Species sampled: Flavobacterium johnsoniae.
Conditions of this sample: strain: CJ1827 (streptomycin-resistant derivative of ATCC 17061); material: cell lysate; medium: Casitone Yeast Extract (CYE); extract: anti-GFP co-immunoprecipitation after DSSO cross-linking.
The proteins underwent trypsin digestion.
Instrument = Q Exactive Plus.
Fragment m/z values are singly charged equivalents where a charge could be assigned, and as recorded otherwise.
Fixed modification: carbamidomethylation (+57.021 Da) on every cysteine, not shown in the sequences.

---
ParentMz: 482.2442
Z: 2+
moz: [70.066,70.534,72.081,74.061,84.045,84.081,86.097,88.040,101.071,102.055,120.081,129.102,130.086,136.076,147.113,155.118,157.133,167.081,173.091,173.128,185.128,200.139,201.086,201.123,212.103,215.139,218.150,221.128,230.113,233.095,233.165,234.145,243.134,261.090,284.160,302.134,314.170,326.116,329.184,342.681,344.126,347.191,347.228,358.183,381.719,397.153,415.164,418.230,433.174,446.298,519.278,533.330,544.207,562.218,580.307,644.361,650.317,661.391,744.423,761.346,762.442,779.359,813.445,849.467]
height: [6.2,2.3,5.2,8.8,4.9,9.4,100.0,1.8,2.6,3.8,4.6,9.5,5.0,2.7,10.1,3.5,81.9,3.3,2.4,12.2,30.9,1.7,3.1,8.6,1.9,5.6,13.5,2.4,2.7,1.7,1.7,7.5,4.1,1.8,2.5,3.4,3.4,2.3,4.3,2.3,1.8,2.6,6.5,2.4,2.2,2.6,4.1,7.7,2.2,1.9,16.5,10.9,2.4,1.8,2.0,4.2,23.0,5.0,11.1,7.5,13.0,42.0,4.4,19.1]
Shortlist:
* ALEMTAEAK: secure, 99%
Theoretical neutral mass: 962.4743 Da
Matched intensity: 72%
Cleavages seen: 7 of 8
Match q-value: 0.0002
Measured neutral mass: 962.474 Da
Residues the ladder does not order: A1-L2
Explained peaks: L/I immonium = 86.10, a2 = 157.13, y7 = 779.36, b2 = 185.13, y6 = 650.32, y5 = 519.28, y2 = 218.15, y1 = 147.11, y1-H2O = 129.10, K-NH3 immonium = 84.08, T immonium = 74.06, y2-NH3 = 201.12, y4 = 418.23, y7-H2O = 761.35, internal LE-CO = 215.14, y1-NH3 = 130.09, E-H2O immonium = 84.05, y3-H2O = 329.18, internal LE = 243.13, E immonium = 102.06, b3 = 314.17, internal TAE = 302.13, internal AE = 201.09, y3 = 347.19, internal TA = 173.09, internal EMTA = 433.17, internal EM = 261.09, internal MT = 233.10, y2-H2O = 200.14